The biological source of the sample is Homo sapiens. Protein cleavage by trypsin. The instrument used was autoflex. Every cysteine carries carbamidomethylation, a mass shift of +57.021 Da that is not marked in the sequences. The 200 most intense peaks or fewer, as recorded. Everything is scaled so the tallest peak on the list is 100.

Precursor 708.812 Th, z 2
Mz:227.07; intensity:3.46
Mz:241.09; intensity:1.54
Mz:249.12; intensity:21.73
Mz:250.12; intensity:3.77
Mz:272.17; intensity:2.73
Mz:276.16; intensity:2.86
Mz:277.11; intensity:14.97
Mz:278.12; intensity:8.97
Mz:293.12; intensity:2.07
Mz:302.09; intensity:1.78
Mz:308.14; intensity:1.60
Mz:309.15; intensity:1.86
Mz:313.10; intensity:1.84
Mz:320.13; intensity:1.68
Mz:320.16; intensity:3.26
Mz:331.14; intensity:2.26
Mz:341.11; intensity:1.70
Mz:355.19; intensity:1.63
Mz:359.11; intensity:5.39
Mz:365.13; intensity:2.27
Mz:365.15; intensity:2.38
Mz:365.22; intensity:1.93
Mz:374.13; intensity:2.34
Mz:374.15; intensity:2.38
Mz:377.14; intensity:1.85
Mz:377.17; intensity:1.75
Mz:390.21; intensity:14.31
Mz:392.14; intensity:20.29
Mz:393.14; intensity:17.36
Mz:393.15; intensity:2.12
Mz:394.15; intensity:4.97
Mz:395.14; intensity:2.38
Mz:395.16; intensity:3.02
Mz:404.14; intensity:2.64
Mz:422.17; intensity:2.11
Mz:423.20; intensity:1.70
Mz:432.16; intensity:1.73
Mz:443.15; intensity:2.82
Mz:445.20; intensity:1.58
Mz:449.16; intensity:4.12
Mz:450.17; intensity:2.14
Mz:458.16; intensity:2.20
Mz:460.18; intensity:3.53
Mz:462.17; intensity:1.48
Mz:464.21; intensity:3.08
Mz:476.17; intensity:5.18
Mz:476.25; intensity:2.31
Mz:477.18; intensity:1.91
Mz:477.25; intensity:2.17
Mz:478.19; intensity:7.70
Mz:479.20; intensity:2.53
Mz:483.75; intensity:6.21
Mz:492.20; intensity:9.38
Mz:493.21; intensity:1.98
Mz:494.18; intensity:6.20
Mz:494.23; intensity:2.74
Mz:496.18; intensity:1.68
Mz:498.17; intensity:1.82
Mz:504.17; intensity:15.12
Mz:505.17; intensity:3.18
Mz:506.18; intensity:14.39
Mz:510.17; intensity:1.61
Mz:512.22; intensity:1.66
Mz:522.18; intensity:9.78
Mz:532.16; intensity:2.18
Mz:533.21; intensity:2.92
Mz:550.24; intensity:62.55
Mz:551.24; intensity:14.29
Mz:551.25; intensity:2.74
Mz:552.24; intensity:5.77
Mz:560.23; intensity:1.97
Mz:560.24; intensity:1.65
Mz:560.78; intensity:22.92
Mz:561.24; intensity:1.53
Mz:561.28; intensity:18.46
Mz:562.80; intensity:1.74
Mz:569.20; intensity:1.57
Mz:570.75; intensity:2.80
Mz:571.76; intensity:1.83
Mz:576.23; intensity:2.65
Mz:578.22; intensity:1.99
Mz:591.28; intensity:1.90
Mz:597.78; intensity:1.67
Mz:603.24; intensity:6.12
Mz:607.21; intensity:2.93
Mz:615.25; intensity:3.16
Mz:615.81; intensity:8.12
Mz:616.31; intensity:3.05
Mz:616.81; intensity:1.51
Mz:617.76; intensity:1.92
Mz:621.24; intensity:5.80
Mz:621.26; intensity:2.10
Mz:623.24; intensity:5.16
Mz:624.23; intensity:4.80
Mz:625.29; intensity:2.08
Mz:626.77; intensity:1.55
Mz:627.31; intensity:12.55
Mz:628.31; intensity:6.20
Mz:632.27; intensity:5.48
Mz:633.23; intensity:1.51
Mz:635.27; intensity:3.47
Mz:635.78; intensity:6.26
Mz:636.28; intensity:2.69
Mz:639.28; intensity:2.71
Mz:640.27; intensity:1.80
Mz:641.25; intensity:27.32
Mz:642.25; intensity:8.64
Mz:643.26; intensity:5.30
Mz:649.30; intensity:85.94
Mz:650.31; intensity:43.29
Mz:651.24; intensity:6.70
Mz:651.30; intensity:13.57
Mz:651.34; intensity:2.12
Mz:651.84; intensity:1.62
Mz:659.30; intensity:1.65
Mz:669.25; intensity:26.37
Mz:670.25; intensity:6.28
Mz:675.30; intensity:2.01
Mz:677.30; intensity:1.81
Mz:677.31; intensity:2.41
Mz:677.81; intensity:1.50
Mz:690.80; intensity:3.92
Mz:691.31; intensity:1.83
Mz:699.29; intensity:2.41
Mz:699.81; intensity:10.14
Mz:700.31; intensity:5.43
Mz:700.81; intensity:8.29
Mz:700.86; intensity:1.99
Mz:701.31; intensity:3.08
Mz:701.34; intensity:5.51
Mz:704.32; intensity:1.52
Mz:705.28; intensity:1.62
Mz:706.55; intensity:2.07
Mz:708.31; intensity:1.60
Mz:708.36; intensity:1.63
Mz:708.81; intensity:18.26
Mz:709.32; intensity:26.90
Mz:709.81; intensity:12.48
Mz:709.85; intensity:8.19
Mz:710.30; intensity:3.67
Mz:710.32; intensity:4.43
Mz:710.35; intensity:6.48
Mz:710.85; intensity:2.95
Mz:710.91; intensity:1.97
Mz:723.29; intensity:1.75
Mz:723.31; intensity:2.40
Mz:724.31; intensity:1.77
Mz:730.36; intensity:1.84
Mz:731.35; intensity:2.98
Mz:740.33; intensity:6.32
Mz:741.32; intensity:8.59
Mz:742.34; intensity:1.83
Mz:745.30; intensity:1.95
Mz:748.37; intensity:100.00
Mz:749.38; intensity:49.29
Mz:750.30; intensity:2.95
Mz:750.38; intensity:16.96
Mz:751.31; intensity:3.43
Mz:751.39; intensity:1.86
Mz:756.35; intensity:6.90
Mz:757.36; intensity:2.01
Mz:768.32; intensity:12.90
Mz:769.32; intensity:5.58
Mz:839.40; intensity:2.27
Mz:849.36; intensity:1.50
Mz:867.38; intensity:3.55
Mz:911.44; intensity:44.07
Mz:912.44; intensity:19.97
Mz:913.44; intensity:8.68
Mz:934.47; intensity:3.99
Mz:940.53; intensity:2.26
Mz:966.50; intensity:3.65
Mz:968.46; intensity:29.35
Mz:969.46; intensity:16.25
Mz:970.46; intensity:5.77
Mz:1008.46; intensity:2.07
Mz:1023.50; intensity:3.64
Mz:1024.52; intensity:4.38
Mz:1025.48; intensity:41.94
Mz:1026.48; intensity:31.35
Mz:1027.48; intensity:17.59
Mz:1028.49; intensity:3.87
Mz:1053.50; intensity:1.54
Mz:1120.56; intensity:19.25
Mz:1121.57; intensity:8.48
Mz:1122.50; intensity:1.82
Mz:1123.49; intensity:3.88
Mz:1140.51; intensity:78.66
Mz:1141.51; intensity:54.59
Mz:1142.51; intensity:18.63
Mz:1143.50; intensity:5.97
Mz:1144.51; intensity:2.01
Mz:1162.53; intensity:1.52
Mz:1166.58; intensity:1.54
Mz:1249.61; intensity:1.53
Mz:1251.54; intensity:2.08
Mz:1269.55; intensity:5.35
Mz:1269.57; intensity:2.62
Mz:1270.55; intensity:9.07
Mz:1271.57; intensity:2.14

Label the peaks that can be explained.
y2 +TR at 276.16 | y3 +N at 390.21 | y4 +C at 550.24 | y5 +V at 649.30 | y6 +V at 748.37 | y7 +Y at 911.44 | y8 +G at 968.46 | y9 +G at 1025.48 | y10 +D at 1140.51 | y10^2+ at 570.75 | y11 +E at 1269.55 | y11^2+ at 635.27 | b2 +FE at 277.11 | b3 +D at 392.14 | b4 +G at 449.16 | b5 +G at 506.18 | b6 +Y at 669.25 | b7 +V at 768.32 | b8 +V at 867.38 | y4-NH3 at 533.21 | y5-NH3 at 632.27 | y6-H2O at 730.36 | y6-NH3 at 731.35 | y9-NH3 at 1008.46 | y10-H2O at 1122.50 | y10-NH3 at 1123.49 | y11-H2O at 1251.54 | y11-NH3^2+ at 626.77 | b3-H2O at 374.13 | b6-H2O at 651.24 | b7-H2O at 750.30 | b8-H2O at 849.36 | a2 at 249.12 | a5 at 478.19 | a6 at 641.25 | p-H2O^2+ at 699.81 | p^2+ at 708.81 | internal GYV at 320.16 | internal EDGG at 359.11 | internal DGGY at 393.14 | a2 iso1 at 250.12 | internal DGGY iso1 at 394.15 | b4 iso1 at 450.17 | a5 iso1 at 479.20 | y4 iso1 at 551.24 | y4 iso2 at 552.24 | y5 iso1 at 650.31 | b6 iso1 at 670.25 | p-H2O^2+ iso1 at 700.31 | p-H2O^2+ iso2 at 700.81 | p-H2O^2+ iso3 at 701.31 | p^2+ iso1 at 709.32 | p^2+ iso2 at 709.81 | p^2+ iso3 at 710.32 | y6 iso1 at 749.38 | y6 iso2 at 750.38 | y6 iso3 at 751.39 | b7 iso1 at 769.32 | y7 iso1 at 912.44 | y8 iso1 at 969.46 | y8 iso2 at 970.46 | y9 iso1 at 1026.48 | y9 iso2 at 1027.48 | y9 iso3 at 1028.49 | y10 iso1 at 1141.51 | y10 iso2 at 1142.51 | y10 iso3 at 1143.50

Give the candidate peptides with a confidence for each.
  FEDGGYVVCNTR: very high, 99%

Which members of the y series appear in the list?
y2, y3, y4, y5, y6, y7, y8, y9, y10 and y11.

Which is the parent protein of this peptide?
Galectin-9B (LGALS9B, Q3B8N2), residues 66 to 77 (shared; other genes: 2).

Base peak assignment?
The signal at m/z 748.37 is annotated y6: the last 6 residues (VVCNTR), charge 1+.